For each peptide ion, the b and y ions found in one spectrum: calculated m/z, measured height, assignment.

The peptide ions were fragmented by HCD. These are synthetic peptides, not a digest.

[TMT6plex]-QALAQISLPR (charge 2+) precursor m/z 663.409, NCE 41
175.119/37 y1
272.172/58 y2
358.229/78 b1
385.256/10 y3
429.266/76 b2
472.288/18 y4
542.350/84 b3
585.372/14 y5
613.387/81 b4
713.430/23 y6
741.446/100 b5
784.468/24 y7
854.530/20 b6
897.552/21 y8
941.562/24 b7
968.589/39 y9
1054.646/2 b8

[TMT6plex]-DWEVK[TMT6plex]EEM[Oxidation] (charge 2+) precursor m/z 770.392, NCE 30
166.053/4 y1
345.197/75 b1
531.276/15 b2
558.826/34 b5^2
623.348/64 b6^2
660.319/49 b3
687.869/100 b7^2
759.387/25 b4
781.396/7 y4
880.465/7 y5
1009.507/3 y6
1195.587/7 y7

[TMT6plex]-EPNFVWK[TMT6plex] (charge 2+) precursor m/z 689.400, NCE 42
359.213/100 b1
376.276/55 y1
456.266/4 b2
562.355/60 y2
570.308/16 b3
661.423/15 y3
717.377/20 b4
808.492/7 y4
816.445/10 b5
922.535/3 y5
1019.588/17 y6

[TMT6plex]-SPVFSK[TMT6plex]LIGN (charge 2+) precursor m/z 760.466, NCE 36
133.061/2 y1
317.202/95 b1
414.255/2 b2
513.323/25 b3
552.845/64 b6^2
602.369/4 y9^2
609.387/100 b7^2
660.392/22 b4
665.929/75 b8^2
694.439/33 b9^2
747.424/14 b5
773.508/13 y5
860.540/26 y6
1007.609/28 y7
1104.682/2 b6
1106.677/8 y8
1203.730/71 y9

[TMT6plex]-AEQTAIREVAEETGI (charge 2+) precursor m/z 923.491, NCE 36
132.102/3 y1
189.123/16 y2
290.171/13 y3
301.207/37 b1
430.250/49 b2
500.293/15 b7^2
558.308/20 b3
564.814/27 b8^2
614.348/16 b9^2
619.293/4 y6
649.867/16 b10^2
659.356/17 b4
714.388/72 b11^2
730.393/39 b5
778.910/100 b12^2
829.433/38 b13^2
843.477/31 b6
857.944/38 b14^2
1003.505/10 y9
1116.589/5 y10
1187.627/7 y11
1288.674/12 y12
1416.733/13 y13
1427.769/5 b11
1545.776/8 y14

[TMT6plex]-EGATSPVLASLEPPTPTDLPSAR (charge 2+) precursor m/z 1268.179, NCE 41
175.119/15 y1
246.156/3 y2
333.188/1 y3
359.213/22 b1
416.234/20 b2
430.241/26 y4
487.271/32 b3
543.325/100 y5
576.306/1 y11^2
588.319/30 b4
658.352/5 y6
675.351/37 b5
772.404/4 b6
856.452/7 y8
871.472/25 b7
984.556/13 b8
1054.553/3 y10
1055.593/9 b9
1142.625/6 b10
1151.605/35 y11
1280.648/1 y12
1384.752/3 b12
1393.732/2 y13
1480.764/2 y14
1551.801/2 y15